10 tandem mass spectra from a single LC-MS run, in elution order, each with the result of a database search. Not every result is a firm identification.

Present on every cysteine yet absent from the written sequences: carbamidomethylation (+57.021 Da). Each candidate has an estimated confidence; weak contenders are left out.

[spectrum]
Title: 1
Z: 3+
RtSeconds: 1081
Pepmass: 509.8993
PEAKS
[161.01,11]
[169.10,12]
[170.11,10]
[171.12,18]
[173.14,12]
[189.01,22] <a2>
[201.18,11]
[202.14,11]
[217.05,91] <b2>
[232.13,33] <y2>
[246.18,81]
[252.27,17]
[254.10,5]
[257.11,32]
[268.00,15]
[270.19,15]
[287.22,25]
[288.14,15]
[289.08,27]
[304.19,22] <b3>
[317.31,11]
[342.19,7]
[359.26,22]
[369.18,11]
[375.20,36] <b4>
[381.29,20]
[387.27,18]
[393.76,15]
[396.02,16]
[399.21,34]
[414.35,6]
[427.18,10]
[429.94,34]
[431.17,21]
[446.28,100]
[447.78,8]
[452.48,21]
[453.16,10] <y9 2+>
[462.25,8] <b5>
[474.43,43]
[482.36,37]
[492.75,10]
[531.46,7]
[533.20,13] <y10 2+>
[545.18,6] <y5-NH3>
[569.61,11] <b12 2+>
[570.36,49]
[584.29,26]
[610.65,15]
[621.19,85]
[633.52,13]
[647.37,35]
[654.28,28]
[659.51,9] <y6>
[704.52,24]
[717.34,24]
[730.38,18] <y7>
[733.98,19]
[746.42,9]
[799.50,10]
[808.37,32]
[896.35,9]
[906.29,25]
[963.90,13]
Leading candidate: DTSASCSSAPSSRGR isolated at M+2 70%
Measured neutral mass: 1526.676 Da (M+2 peak)

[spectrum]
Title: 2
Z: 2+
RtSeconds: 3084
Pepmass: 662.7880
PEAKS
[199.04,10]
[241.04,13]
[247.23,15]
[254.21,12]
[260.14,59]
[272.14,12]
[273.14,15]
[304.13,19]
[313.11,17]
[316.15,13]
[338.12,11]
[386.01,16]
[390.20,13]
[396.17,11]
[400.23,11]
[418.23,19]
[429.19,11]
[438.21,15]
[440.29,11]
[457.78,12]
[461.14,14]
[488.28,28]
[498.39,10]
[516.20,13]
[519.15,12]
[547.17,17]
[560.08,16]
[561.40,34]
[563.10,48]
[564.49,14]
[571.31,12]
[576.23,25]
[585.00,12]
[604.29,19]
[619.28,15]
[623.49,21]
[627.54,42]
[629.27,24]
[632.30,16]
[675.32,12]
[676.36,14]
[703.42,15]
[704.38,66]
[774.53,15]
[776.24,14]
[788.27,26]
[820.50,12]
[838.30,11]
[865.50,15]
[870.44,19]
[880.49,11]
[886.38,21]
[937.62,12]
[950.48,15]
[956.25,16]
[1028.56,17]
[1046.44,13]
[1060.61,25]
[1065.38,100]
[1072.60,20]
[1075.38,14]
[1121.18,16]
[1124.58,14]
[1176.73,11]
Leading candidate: unassigned
Measured neutral mass: 1323.561 Da

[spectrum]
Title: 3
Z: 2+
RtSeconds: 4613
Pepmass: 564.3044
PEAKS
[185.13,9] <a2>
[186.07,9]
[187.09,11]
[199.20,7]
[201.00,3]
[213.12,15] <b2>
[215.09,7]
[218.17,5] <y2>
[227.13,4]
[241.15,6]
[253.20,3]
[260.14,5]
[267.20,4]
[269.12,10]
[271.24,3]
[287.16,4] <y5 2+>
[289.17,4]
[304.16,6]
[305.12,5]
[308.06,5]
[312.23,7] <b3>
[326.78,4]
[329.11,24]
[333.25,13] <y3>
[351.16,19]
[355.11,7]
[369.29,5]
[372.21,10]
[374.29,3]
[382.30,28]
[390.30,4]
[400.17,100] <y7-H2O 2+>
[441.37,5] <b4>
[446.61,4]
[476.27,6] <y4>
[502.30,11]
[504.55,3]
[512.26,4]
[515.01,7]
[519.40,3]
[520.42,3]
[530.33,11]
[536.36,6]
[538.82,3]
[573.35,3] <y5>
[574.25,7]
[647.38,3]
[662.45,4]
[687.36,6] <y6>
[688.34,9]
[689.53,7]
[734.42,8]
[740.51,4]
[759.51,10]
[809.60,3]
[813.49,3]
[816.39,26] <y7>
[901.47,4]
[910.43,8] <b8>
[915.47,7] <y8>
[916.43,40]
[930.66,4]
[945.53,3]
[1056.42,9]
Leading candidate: VLVENPE[+14.0157]DAK 85%
PTMs: methylation on E7 | Bond coverage: 7 of 9 | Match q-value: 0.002 | Measured neutral mass: 1126.594 Da

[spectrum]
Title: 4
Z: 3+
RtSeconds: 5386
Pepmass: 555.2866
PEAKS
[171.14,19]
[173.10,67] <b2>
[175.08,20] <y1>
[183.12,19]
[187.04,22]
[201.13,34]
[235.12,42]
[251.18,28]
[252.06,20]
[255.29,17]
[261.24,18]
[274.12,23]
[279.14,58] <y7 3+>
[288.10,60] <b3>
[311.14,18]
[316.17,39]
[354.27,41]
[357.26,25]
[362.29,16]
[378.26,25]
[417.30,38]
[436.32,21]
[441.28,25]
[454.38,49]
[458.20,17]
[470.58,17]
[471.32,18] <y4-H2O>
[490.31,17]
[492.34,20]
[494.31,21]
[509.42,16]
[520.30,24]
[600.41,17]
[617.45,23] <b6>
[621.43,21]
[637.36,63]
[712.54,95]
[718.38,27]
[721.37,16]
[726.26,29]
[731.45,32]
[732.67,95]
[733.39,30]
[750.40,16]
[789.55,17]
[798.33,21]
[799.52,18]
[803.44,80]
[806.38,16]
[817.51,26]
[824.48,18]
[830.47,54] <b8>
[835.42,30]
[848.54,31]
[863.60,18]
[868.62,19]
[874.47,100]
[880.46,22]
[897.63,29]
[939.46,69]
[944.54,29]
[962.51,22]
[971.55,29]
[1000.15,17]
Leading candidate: GDDVD[+14.0157]TVNMTIKVSR 50% or GDDVDTVNMTIK[+14.0157]VSR 15% or GD[+14.0157]DVDTVNMTIKVSR 10% or GDD[+14.0157]VDTVNMTIKVSR 5%
Positional isomers that this scan does not fully resolve.
Measured neutral mass: 1662.838 Da

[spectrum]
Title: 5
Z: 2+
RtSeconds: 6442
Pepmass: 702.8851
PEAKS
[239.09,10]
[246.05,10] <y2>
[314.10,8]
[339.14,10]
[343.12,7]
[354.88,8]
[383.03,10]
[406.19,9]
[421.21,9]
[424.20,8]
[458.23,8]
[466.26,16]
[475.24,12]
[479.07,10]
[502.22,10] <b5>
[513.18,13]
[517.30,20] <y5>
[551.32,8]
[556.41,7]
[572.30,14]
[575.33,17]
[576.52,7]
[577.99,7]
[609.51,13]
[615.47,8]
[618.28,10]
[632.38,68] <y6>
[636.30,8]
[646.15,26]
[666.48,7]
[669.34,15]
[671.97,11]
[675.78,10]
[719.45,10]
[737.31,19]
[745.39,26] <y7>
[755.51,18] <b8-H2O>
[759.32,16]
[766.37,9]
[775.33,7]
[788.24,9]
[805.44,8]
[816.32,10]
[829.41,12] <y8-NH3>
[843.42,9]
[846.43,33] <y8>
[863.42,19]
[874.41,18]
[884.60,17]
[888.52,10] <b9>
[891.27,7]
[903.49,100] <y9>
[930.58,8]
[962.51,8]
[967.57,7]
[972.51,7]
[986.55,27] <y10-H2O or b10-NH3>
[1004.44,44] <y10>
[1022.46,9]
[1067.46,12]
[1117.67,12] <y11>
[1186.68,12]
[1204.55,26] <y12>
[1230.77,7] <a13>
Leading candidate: TVSLTGTIDN[+0.9840]GVVK 90%
PTMs: deamidation on N10 | Bond coverage: 9 of 13 | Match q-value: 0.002 | Measured neutral mass: 1403.756 Da

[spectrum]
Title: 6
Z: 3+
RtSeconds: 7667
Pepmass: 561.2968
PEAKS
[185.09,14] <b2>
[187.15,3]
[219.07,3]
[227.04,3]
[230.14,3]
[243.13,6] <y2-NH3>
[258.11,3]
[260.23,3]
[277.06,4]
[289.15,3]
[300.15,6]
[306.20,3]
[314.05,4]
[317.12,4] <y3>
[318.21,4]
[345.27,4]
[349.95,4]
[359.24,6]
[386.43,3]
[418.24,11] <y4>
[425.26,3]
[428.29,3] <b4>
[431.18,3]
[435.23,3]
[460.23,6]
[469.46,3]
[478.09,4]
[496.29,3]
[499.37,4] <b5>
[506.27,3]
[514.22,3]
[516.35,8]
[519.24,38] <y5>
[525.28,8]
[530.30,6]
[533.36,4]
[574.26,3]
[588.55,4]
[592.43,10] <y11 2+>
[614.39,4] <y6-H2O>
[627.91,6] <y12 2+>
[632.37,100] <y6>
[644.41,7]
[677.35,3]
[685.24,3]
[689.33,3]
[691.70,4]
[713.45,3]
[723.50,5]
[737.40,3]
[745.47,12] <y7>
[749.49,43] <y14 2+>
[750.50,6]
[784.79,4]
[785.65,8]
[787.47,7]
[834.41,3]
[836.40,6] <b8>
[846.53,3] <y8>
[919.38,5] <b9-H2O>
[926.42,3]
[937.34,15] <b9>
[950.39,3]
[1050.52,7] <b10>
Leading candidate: LADQAAEDTILTTGIK plus a sodium ion in place of a proton (+21.982 Da), site not determined 90%
Measured neutral mass: 1680.869 Da

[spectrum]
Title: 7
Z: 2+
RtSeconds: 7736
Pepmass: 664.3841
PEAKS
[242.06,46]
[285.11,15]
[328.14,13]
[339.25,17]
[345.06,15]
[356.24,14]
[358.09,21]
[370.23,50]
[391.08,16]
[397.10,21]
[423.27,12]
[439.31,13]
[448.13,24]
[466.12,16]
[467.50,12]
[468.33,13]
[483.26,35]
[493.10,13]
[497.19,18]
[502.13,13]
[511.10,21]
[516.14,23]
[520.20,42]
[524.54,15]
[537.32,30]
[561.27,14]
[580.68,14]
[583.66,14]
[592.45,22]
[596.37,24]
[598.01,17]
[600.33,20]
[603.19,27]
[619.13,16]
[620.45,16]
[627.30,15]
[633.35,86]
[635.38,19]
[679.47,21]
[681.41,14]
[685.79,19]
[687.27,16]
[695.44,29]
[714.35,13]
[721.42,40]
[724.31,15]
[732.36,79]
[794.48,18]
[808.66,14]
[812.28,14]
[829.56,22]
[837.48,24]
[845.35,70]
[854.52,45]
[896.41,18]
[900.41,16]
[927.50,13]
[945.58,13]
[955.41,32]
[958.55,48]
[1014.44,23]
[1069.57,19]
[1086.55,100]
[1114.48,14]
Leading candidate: none found
Measured neutral mass: 1326.754 Da

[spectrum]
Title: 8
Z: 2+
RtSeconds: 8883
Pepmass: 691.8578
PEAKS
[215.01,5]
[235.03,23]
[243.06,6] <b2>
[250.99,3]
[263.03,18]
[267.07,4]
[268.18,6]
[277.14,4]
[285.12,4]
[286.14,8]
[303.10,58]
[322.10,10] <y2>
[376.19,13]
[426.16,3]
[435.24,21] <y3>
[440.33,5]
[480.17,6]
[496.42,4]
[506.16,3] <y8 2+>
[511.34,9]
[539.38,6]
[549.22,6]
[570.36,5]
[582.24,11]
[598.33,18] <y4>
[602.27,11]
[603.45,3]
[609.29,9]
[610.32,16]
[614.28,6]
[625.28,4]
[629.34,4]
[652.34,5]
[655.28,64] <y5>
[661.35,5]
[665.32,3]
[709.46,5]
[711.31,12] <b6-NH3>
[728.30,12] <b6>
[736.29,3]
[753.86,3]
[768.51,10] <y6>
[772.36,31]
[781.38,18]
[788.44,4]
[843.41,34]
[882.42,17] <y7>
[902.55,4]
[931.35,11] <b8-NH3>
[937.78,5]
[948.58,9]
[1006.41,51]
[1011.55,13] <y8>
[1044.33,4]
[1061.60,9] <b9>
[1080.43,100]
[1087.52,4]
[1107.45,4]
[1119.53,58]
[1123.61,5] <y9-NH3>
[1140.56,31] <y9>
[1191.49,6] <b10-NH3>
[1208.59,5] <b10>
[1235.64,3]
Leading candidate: VE[+14.0157]EENIGYLFR 90%
PTMs: methylation on E2 | Bond coverage: 9 of 10 | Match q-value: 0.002 | Measured neutral mass: 1381.701 Da

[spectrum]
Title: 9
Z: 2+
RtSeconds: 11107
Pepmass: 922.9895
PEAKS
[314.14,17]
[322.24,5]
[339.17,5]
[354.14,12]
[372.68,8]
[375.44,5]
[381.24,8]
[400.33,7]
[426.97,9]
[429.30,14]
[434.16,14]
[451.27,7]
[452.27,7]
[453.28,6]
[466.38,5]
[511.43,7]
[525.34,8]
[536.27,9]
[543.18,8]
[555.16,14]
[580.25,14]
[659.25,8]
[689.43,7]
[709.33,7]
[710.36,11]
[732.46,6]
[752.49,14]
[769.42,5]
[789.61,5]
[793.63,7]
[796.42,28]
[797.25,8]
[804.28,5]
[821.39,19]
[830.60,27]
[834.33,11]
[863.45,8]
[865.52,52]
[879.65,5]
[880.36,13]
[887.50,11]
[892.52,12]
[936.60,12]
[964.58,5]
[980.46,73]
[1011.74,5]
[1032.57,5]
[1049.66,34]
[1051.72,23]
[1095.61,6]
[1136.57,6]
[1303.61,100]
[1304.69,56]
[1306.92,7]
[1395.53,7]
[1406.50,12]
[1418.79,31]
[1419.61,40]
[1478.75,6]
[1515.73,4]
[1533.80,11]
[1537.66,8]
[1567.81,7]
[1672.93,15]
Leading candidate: unassigned
Measured neutral mass: 1843.964 Da

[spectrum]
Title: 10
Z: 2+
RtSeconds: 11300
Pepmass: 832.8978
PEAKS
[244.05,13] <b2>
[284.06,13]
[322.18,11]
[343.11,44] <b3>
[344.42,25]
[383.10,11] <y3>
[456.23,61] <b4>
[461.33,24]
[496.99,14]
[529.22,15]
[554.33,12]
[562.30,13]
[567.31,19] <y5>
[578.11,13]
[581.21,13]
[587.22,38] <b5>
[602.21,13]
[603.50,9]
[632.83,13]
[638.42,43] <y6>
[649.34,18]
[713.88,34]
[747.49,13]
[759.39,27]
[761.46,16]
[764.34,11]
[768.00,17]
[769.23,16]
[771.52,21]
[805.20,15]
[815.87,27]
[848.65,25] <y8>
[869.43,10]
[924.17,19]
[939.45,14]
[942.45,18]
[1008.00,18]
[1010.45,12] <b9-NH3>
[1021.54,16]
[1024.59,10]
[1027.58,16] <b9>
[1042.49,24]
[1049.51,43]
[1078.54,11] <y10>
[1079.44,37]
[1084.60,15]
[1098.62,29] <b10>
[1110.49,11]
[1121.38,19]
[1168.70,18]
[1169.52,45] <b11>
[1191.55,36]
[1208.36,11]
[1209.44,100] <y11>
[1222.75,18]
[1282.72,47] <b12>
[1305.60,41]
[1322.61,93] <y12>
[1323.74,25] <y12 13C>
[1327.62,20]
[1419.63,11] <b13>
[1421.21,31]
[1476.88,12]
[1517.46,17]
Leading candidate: NEVIMDDPLAALDNL and a sodium ion in place of a proton (+21.982 Da), position not fixed by the fragments 90%
Measured neutral mass: 1663.781 Da

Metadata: This one is from Leishmania donovani. Sample details: strain: HU3; material: promastigote cells; time: mid-logarithmic growth phase; medium: RPMI with 10% fetal bovine serum and hemin. Proteins were proteolysed with trypsin. The spectra were recorded on LTQ Orbitrap Velos. Low-resolution MS/MS; allow 0.5 m/z on fragment masses.